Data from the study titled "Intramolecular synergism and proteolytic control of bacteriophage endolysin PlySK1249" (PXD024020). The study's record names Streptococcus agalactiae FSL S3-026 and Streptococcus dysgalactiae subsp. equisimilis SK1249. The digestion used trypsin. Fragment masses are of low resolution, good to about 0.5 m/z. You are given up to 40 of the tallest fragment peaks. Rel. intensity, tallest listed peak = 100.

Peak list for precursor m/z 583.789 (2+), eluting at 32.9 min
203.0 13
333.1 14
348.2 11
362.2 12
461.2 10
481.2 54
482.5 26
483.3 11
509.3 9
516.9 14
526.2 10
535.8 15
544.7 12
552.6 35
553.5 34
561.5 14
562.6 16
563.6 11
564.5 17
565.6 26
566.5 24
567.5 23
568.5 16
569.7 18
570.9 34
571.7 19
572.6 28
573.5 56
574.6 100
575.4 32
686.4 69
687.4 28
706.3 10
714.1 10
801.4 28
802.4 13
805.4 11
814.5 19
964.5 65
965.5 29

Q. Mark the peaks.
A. 362.2 is y3, 461.2 is y4, 686.4 is y7, 801.4 is y8, 964.5 is y9, 203.0 is b2, 481.2 is b4, 706.3 is b7, 805.4 is b8, 348.2 is b3-H2O, 574.6 is prec-H2O^2, 687.4 is y7 M+1, 802.4 is y8 M+1, 965.5 is y9 M+1

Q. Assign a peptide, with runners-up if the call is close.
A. TTYDPGAVNTK
Confidence in the match: 99%

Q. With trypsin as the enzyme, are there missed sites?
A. None were missed.